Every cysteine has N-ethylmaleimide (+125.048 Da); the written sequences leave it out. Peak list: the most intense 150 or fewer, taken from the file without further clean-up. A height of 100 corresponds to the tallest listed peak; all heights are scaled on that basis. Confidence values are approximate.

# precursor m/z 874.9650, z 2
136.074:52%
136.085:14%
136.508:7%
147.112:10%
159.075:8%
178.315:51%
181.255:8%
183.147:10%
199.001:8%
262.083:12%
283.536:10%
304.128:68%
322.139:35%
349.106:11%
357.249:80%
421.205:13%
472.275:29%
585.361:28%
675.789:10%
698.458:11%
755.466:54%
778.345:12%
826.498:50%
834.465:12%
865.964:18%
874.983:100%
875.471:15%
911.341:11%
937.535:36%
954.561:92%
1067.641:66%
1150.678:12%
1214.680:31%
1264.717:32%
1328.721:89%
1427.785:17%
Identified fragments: 954.561 [y9]; 1328.721 [y12]; 357.249 [y3]; 304.128 [b3-H2O]; 1067.641 [y10]; 755.466 [y7]; 136.074 [imm Y]; 826.498 [y8]; 937.535 [y9-NH3]; 322.139 [b3]; 1264.717 [y12-CH4SO]; 1214.680 [y11]; 472.275 [y4]; 585.361 [y5]; 865.964 [precursor-H2O²⁺]; 1427.785 [y13]; 421.205 [b4]; 262.083 [int. NM[Oxidation]]; 1150.678 [y11-CH4SO]; 778.345 [b7-NH3]; 147.112 [y1]; 159.075 [b2]
Best match: GTYVNM[Oxidation]IQAGILDPLK
Conf.: 99%
PTMs: oxidation on M6 | Precursor mass error: -1.4 ppm | Explained intensity: 75% | Backbone bonds with an ion: 12 of 15 | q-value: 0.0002

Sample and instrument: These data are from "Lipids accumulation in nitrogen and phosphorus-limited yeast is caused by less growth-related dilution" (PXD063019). The study's record names Yarrowia lipolytica and Rhodotorula toruloides. Experimental condition: strain: IFO0880; material: cells; method: label-free data-dependent acquisition, Orbitrap Fusion Lumos. The peptides result from digestion with trypsin. Peptides were fragmented with HCD.